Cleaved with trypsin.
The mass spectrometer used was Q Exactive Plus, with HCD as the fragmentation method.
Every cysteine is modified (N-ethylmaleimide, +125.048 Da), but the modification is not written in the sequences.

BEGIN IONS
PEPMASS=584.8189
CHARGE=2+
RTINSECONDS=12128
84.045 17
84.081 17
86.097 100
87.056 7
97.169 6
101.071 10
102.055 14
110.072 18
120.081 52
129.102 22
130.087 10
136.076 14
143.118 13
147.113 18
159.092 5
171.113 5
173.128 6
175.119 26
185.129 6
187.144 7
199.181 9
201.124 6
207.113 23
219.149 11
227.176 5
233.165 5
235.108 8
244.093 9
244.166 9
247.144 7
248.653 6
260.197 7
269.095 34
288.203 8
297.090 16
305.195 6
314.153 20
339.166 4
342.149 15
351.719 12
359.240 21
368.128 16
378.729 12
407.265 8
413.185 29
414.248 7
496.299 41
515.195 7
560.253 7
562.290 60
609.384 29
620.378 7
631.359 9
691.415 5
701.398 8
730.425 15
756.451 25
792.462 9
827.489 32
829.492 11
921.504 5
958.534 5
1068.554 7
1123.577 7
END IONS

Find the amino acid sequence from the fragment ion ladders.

Precursor m/z 584.8189, charge 2+, neutral mass 1167.623 Da.

y series, read from the C-terminus, beginning at water plus a proton (19.018):
y1 175.119: +156.101 = R
y2 288.203: +113.084 = L/I
y3 359.240: +71.037 = A
y4 496.299: +137.059 = H
y5 609.384: +113.085 = L/I
y6 756.451: +147.067 = F
y7 827.489: +71.038 = A
Subtracting the last y ion from MH+: 341.14 = a gap that could be C(+125.05) + L/I

For the b series, read from the N-terminus and start from a proton (1.007):
b2 342.149: +341.142 = a gap that could be C(+125.05) + L/I
b3 413.185: +71.036 = A
b4 560.253: +147.068 = F

That gives (341.142 Da)AFLHALR; these steps do not settle the rest. Mass does not tell L from I, so L stands for either.

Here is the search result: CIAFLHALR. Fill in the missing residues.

- C[+125.0477]I: calculated 341.141, observed 341.142
Total: 1167.622 Da calculated, 1167.623 Da from the precursor.

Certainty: 99%
Annotation: 86.097 L/I immonium, 120.081 F immonium, 496.299 y4, 827.489 y7, 609.384 y5, 413.185 b3, 175.119 y1, 756.451 y6, 359.240 y3, 314.153 a2, 110.072 H immonium, 342.149 b2, 378.729 y6^2+, 288.203 y2, 560.253 b4, 414.248 y7^2+, 248.653 y4^2+, 305.195 y5^2+, 185.129 int IA
Probable second peptide in the scan: VFLRDVVETANVFIK (3+), giving 147.113 y1, 247.144 b2, 260.197 y2, 407.265 y3, 620.378 y5, 631.359 b5, 691.415 y6, 730.425 b6, 792.462 y7, 829.492 b7, 921.504 y8, 958.534 b8